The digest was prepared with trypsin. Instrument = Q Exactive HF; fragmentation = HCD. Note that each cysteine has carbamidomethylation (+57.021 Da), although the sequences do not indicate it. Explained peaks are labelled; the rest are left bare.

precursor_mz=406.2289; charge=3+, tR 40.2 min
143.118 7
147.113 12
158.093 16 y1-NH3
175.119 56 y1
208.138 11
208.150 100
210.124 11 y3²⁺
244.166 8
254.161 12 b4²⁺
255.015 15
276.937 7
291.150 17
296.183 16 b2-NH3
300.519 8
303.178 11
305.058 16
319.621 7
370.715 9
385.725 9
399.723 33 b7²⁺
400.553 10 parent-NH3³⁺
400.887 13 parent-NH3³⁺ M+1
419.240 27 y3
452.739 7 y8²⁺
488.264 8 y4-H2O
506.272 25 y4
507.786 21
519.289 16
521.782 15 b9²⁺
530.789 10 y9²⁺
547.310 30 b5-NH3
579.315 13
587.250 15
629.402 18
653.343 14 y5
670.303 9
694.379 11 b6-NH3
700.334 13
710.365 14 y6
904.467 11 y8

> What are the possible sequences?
{"RRPPGFSPFR": "very high, 99%"}

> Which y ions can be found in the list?
y1, y3, y4, y5, y6, y8 and y9.

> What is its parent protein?
Kininogen-1 (Kng1, O08677), residues 379 to 388; the same sequence is also encoded elsewhere (other genes: 2).

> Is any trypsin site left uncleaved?
Yes, 1: after R1.